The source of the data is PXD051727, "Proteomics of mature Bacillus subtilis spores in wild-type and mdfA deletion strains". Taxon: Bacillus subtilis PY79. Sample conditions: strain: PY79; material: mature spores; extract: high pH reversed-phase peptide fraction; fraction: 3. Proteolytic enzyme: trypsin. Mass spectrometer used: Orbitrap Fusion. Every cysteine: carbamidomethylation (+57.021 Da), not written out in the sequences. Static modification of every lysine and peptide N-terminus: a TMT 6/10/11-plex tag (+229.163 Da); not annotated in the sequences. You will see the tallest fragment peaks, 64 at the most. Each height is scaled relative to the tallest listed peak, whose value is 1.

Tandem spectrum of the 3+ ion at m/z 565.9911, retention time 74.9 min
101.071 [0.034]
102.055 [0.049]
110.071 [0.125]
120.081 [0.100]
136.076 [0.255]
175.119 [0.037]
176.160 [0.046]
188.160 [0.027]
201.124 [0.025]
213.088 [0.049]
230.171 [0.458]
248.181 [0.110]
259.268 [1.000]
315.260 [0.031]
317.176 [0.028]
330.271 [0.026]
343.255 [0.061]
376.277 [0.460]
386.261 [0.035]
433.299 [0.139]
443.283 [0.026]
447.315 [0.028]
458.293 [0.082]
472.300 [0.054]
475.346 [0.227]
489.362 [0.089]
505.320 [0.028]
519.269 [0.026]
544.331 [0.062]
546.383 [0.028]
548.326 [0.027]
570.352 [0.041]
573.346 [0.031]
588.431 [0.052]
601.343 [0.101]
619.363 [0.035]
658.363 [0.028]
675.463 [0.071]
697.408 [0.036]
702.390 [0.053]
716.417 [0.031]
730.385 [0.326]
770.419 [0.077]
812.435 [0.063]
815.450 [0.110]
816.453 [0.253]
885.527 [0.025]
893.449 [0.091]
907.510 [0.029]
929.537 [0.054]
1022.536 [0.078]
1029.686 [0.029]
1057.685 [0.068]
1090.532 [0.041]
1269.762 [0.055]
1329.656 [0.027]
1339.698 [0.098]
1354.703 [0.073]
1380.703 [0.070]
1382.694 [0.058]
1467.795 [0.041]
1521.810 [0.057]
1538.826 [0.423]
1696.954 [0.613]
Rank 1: IEEEYQSLVK
Certainty: very strong
Modifications: only the fixed ones | Calculated mass: 1694.9496 Da | Precursor mass error: +1.1 ppm | Matched intensity: 34% | Protein match: DNA gyrase subunit A (gyrA, P05653) | Protein's organism: Bacillus subtilis | Observed mass: 1694.951 Da | Stretches of unproven order: none
Peak annotations: [(101.071, "imm. Q"), (102.055, "imm. E"), (136.076, "imm. Y"), (230.171, "tag ion"), (315.260, "a1"), (343.255, "b1"), (376.277, "y1"), (472.300, "b2"), (475.346, "y2"), (573.346, "a3"), (588.431, "y3"), (601.343, "b3"), (675.463, "y4"), (702.390, "a4"), (730.385, "b4"), (893.449, "b5"), (1090.532, "b7-H2O")]